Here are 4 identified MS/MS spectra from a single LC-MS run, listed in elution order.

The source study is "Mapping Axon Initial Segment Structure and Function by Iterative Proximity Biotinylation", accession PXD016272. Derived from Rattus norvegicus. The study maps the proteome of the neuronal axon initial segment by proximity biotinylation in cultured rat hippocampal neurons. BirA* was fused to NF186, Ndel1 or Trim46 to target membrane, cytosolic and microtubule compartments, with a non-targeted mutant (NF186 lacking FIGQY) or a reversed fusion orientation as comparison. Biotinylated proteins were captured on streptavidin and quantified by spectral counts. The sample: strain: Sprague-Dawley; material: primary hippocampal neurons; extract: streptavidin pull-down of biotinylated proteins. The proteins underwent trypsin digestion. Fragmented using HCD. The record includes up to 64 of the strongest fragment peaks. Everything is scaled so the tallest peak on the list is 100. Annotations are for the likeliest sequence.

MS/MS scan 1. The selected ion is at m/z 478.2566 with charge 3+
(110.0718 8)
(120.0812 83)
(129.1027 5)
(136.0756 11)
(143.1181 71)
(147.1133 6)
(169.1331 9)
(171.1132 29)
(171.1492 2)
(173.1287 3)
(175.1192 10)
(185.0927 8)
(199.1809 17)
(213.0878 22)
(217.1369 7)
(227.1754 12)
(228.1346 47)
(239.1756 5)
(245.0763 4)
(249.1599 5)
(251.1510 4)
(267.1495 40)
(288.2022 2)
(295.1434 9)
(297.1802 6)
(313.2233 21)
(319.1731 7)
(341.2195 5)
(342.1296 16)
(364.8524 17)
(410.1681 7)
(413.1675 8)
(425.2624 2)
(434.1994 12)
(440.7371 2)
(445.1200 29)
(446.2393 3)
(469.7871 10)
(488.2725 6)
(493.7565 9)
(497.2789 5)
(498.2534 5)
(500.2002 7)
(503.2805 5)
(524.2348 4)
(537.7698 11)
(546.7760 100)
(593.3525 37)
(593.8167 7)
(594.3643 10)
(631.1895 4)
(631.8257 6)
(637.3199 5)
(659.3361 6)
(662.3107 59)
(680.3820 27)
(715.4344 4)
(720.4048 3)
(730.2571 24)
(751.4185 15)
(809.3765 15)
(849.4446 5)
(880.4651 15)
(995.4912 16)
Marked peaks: 175.1192 is y1, 288.2022 is y2, 425.2624 is y3, 593.3525 is y5, 297.1802 is y5^2, 680.3820 is y6, 751.4185 is y7, 880.4651 is y8, 440.7371 is y8^2, 995.4912 is y9, 498.2534 is y9^2, 546.7760 is y10^2, 631.8257 is y12^2, 171.1132 is b2, 228.1346 is b3, 341.2195 is b4, 537.7698 is y10-H2O^2, 143.1181 is a2, 313.2233 is a4, 185.0927 is int(SP), 213.0878 is int(PD), 245.0763 is int(DE), 251.1510 is int(HL), 342.1296 is int(PDE), 413.1675 is int(PDEA), 500.2002 is int(PDEAS), 110.0718 is imm. H
Proposed sequence: GLGLPDEASPAHLR
Assignment confidence: 99%
Other contenders: nothing close
Modifications: none | Bond coverage: 11 of 13 | Residues the ladder does not order: G1-L2, P10-A11
Likely interfering peptide: FFDIDSGR [z=2] - 295.1434 is b2, 319.1731 is y3, 434.1994 is y4, 662.3107 is y6, 809.3765 is y7

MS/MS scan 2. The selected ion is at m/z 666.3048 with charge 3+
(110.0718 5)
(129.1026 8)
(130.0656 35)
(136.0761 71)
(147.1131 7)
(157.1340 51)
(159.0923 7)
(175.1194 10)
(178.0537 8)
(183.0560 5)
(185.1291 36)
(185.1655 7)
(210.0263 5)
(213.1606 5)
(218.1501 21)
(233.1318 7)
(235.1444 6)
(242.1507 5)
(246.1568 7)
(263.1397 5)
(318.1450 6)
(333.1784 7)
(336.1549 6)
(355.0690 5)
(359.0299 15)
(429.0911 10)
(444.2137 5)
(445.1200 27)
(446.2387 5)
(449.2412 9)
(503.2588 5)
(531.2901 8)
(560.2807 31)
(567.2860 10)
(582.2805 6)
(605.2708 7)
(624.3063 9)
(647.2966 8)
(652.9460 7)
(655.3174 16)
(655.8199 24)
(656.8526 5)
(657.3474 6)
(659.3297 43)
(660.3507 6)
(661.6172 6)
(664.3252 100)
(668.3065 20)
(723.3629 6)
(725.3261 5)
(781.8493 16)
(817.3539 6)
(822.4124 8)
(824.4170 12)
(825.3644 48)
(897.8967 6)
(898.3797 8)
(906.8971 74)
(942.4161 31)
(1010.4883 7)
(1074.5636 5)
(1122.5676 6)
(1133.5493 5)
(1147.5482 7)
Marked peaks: 147.1131 is y1, 218.1501 is y2, 333.1784 is y3, 624.3063 is y5, 723.3629 is y6, 824.4170 is y7, 1010.4883 is y8, 1147.5482 is y9, 781.8493 is y13^2, 825.3644 is y14^2, 906.8971 is y15^2, 942.4161 is y16^2, 185.1291 is b2, 129.1026 is y1-H2O, 444.2137 is y4-NH3, 897.8967 is y15-H2O^2, 898.3797 is y15-NH3^2, 157.1340 is a2, 235.1444 is int(VY-CO), 263.1397 is int(VY), 110.0718 is imm. H, 136.0761 is imm. Y, 159.0923 is imm. W
Proposed sequence: LAYSNDGEHWTVYQDAK
Assignment confidence: 99%
Other contenders: nothing close
Modifications: none | Bond coverage: 12 of 16 | Residues the ladder does not order: N5-E8, Y13-Q14

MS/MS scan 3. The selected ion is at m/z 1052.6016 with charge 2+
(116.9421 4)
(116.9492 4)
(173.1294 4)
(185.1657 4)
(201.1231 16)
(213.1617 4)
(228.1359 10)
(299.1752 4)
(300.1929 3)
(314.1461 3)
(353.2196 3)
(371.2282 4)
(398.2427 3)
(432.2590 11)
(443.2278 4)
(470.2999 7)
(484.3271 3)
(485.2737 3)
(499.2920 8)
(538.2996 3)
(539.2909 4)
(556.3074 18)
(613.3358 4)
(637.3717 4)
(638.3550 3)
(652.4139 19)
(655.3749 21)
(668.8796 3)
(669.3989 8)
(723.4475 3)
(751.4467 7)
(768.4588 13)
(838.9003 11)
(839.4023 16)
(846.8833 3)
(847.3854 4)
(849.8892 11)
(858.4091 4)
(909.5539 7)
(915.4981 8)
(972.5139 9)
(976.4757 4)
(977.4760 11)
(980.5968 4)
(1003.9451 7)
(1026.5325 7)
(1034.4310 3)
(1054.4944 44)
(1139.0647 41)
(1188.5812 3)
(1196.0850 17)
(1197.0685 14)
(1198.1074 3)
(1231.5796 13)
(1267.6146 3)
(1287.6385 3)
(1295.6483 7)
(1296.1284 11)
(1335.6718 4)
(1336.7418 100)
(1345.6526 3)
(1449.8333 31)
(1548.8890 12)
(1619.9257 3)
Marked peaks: 484.3271 is y4, 652.4139 is y6, 909.5539 is y9, 980.5968 is y10, 1336.7418 is y13, 668.8796 is y13^2, 1449.8333 is y14, 1548.8890 is y15, 1619.9257 is y16, 213.1617 is b2, 398.2427 is b4, 485.2737 is b5, 556.3074 is b6, 655.3749 is b7, 768.4588 is b8, 538.2996 is b6-H2O, 539.2909 is b6-NH3, 637.3717 is b7-H2O, 638.3550 is b7-NH3, 751.4467 is b8-NH3, 185.1657 is a2, 371.2282 is int(SAVL)
Proposed sequence: VIGQSAVLPC(cam)VASGLPAPVIR
Assignment confidence: 99%
Other contenders: nothing close
Modifications: carbamidomethylation on C10 | Bond coverage: 10 of 20 | Residues the ladder does not order: V1-I2, G3-Q4, P9-V11, S13-L15, P16-A17, P18-R21

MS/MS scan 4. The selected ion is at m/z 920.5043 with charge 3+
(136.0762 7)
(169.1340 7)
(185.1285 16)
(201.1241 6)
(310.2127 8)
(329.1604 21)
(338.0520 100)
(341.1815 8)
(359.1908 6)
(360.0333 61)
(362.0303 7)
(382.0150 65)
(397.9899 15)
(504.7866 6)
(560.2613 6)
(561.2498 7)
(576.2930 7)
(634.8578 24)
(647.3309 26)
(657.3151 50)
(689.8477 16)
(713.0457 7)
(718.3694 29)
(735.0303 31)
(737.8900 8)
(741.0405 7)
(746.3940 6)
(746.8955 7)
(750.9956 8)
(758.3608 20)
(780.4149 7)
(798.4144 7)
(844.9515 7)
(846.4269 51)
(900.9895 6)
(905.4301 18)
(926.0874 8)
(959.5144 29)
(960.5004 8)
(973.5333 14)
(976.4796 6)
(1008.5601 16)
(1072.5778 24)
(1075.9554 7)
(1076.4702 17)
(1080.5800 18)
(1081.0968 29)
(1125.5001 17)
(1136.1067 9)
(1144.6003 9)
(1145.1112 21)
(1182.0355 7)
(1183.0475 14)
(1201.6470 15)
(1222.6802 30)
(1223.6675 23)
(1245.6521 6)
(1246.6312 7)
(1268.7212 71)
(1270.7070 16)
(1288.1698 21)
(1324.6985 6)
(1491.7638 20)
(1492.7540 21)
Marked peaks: 576.2930 is y4, 647.3309 is y5, 718.3694 is y6, 846.4269 is y7, 959.5144 is y8, 1072.5778 is y9, 1268.7212 is y11, 634.8578 is y11^2, 1080.5800 is y19^2, 1144.6003 is y20^2, 1288.1698 is y23^2, 185.1285 is b2, 359.1908 is b4, 689.8477 is b13^2, 1491.7638 is b14, 746.3940 is b14^2, 900.9895 is b17^2, 1136.1067 is y20-NH3^2, 341.1815 is b4-H2O, 798.4144 is b8-NH3, 737.8900 is b14-NH3^2, 310.2127 is int(LPV), 746.8955 is b14^2 isotope, 1145.1112 is y20^2 isotope
Proposed sequence: IASSLQSQSPEHLLPVLIQAAQLC(cam)R
Assignment confidence: 99%
Other contenders: nothing close
Modifications: carbamidomethylation on C24 | Bond coverage: 12 of 24 | Residues the ladder does not order: I1-A2, S7-L13, P15-V16, Q22-R25